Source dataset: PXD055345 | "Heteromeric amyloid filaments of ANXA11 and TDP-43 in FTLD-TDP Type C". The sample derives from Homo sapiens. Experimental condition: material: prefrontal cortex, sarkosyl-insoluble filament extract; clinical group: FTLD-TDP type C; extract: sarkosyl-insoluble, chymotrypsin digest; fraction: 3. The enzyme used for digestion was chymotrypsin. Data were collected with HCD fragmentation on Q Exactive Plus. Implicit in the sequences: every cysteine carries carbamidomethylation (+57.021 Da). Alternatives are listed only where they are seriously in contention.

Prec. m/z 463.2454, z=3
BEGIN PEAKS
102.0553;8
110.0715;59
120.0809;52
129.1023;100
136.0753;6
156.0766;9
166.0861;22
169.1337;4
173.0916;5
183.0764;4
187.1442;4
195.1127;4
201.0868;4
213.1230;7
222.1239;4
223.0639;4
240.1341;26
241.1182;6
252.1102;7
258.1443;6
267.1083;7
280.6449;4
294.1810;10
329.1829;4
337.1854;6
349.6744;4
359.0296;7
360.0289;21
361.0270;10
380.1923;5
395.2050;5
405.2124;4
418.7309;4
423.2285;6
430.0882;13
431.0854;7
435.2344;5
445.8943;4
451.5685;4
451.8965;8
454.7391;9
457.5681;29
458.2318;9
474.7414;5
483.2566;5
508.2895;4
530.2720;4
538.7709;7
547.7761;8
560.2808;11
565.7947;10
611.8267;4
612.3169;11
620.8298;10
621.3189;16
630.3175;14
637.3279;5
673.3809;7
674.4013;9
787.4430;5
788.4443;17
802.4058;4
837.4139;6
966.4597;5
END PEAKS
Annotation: 102.0553 = E immonium, 110.0715 = H immonium, 120.0809 = F immonium, 166.0861 = y1, 173.0916 = int(EA-CO), 183.0764 = int(EA-H2O), 201.0868 = int(EA), 240.1341 = b2-H2O, 241.1182 = b2-NH3, 258.1443 = b2, 267.1083 = int(HE), 280.6449 = y4(2+), 294.1810 = y2, 329.1829 = b3, 337.1854 = y5(2+), 349.6744 = b6-NH3(2+), 380.1923 = int(ELH), 395.2050 = int(HEK), 405.2124 = y3-H2O, 423.2285 = y3, 457.5681 = parent-NH3(3+), 474.7414 = b8-NH3(2+), 483.2566 = b8(2+), 508.2895 = int(KELH), 530.2720 = y8(2+), 538.7709 = b9-H2O(2+), 547.7761 = b9(2+), 560.2808 = y4, 565.7947 = y9(2+), 611.8267 = b10(2+), 621.3189 = y10-H2O(2+), 630.3175 = y10(2+), 802.4058 = y6
Best candidate: KEAEKELHEKF
Probability: 0.99
Modifications: none
Monoisotopic mass: 1386.7143 Da
Bonds covered: 9 of 10
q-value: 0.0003
Measured neutral mass: 1386.714 Da
Order taken from the database: E4-K5